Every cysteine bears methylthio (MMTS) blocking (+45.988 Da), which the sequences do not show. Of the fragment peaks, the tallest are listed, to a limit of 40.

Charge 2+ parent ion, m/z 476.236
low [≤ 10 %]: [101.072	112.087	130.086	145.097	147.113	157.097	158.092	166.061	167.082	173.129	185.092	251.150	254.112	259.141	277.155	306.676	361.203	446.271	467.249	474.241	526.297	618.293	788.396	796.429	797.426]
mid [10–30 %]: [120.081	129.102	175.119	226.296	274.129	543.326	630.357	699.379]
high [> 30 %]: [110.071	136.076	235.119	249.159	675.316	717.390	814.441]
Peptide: YLGGSGGAGGR [confident]
Matched intensity: 32%
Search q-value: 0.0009
Protein match: Sterile alpha motif domain-containing protein 1 (SAMD1, Q6SPF0)
Residues: 257-267
Observed mass: 950.457 Da
Order not shown by the fragments: G4-S5, G6-G10
Peaks accounted for: {"136.08": "imm(Y)", "675.32": "y(9)", "249.16": "a(2)", "175.12": "y(1)", "158.09": "y(1)-NH3", "259.14": "b(2)-H2O", "618.29": "y(8)", "474.24": "y(6)", "788.40": "y(10)", "277.16": "b(2)", "112.09": "imm(R-NH3)"}

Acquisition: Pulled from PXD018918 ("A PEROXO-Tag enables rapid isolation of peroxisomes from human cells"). In terms of species, the sample is from Homo sapiens. Conditions of this sample: strain: HEK293T; material: whole-cell lysate; extract: none (whole-cell digest); pool: Control-PEROXO and HA-PEROXO cells combined, high pH fractionated. The digesting enzyme was trypsin. Run on Q Exactive HF-X.